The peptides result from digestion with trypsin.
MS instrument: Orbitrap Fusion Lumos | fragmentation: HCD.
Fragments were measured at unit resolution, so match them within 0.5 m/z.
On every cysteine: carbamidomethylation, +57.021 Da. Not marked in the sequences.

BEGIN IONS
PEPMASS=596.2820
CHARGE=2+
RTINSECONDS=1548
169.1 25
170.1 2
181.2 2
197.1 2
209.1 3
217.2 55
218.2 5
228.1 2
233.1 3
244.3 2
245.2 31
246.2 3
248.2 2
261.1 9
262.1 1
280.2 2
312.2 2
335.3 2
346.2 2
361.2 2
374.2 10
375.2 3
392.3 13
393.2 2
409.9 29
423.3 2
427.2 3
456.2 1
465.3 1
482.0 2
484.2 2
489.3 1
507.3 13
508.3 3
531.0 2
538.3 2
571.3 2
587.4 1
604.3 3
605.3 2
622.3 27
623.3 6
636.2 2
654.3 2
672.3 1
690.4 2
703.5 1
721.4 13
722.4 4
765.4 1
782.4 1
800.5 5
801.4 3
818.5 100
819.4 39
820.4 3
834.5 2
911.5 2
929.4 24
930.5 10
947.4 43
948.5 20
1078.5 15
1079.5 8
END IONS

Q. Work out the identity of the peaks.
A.
217.2  a2
228.1  b2-NH3
245.2  b2
248.2  y2
335.3  y3
374.2  b3
392.3  y4
393.2  y4 M+1
409.9  y8(2+)
507.3  y5
508.3  y5 M+1
604.3  y6-H2O
622.3  y6
623.3  y6 M+1
721.4  y7
722.4  y7 M+1
818.5  y8
819.4  y8 M+1
929.4  y9-H2O
947.4  y9
948.5  y9 M+1
1078.5  y10
1079.5  y10 M+1

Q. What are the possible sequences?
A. IMEPVDDGSTK
Certainty: 0.99
Other possibilities: n/a

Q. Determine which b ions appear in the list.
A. b2 and b3.

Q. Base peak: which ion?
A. The annotation at m/z 818.5 is y8, which stands for the last 8 residues (PVDDGSTK), charge 1+.

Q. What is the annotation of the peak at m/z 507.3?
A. The peak at m/z 507.3 is the ion y5, which here means the last 5 residues (DGSTK), charge 1+.

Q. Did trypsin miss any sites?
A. No site was missed.